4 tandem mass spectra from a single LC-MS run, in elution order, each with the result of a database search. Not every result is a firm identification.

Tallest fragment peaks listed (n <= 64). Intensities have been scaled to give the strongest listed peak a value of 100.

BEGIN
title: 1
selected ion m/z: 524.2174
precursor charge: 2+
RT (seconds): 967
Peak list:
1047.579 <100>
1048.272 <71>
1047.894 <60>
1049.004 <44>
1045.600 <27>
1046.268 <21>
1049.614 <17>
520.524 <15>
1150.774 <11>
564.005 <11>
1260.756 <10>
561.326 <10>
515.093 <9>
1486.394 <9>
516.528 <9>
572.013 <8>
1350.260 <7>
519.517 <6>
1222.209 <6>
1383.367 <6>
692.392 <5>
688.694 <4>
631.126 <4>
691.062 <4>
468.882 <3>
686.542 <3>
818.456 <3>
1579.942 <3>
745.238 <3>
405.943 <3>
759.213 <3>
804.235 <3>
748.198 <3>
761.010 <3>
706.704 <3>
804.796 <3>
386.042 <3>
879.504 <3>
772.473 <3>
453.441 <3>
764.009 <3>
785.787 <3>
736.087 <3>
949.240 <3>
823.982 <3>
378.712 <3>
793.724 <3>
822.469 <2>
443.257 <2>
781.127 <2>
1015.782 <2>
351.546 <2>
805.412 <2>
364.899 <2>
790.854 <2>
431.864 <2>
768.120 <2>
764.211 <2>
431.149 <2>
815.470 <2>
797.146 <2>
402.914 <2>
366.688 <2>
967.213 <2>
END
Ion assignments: no ion series assigned
Ranked matches: none found

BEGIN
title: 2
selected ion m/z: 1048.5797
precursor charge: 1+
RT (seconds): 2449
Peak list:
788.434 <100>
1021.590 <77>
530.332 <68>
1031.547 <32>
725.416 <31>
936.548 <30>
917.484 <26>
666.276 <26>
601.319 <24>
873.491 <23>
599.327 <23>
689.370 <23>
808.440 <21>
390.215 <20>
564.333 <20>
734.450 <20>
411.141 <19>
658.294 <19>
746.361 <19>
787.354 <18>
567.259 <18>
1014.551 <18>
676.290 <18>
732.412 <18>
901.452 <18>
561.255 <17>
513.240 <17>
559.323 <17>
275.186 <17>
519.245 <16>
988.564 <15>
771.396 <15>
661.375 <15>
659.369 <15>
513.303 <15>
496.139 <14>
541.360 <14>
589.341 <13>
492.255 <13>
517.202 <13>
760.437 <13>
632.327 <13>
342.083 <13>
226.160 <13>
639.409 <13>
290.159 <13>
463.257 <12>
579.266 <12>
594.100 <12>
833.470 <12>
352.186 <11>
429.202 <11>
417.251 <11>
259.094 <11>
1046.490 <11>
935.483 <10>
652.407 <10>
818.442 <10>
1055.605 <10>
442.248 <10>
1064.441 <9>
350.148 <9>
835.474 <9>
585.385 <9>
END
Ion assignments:
390.22 b3
417.25 y3
513.30 y4-NH3
519.25 b4
530.33 y4
632.33 b5
659.37 y5
760.44 a6
771.40 b6-NH3
788.43 b6
917.48 b7
935.48 y7
1031.55 p-NH3
Ranked matches:
1) LFEEIREI [85%]
2) FLEEINKVG [10%]
More than one sequence is compatible with the scan.

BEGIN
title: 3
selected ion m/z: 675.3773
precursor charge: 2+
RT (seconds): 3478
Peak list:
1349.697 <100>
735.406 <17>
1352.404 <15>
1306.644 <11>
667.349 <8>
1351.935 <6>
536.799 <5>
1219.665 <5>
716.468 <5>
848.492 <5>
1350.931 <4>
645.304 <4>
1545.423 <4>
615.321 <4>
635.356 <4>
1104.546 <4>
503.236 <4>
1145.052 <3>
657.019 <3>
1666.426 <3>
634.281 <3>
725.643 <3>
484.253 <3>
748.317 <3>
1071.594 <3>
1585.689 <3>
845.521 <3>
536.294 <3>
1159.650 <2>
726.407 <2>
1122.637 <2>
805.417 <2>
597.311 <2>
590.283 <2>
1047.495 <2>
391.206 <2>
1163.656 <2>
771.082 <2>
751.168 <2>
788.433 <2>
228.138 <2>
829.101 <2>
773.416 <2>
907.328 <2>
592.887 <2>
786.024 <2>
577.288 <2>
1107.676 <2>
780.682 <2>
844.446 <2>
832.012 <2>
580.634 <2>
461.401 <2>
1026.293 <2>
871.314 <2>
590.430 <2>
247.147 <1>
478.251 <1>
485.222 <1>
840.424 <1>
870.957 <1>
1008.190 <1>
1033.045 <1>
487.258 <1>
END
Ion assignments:
228.14 b2
391.21 b3
478.25 b8-NH3++
536.29 b9++
634.28 b5
716.47 y6
844.45 b7
845.52 y7
1071.59 b9
1122.64 y9
Ranked matches:
1) VQYNEPLKVFL [85%]

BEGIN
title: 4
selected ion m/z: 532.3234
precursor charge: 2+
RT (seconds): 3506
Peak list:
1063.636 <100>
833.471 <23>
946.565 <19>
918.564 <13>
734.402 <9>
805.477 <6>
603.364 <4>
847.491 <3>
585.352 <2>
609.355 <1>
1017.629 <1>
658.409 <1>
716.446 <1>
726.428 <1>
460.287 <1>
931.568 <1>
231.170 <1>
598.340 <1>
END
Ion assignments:
231.17 y2
585.35 b5-H2O
598.34 y5
603.36 b5
726.43 y6
734.40 b6
805.48 a7
833.47 b7
918.56 a8
946.57 b8
1063.64 p
Ranked matches:
1) (pyro)-QLLKHMVLV [99%]

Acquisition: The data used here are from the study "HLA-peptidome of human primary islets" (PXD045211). Origin (species): Homo sapiens. Sample details: material: pancreatic islets; clinical group: non-diabetic donor; treatment: none (untreated); extract: HLA class I-bound peptides (W6/32 immunoprecipitation). Data were acquired on peptides that had not been treated with a protease. The data come from timsTOF SCP.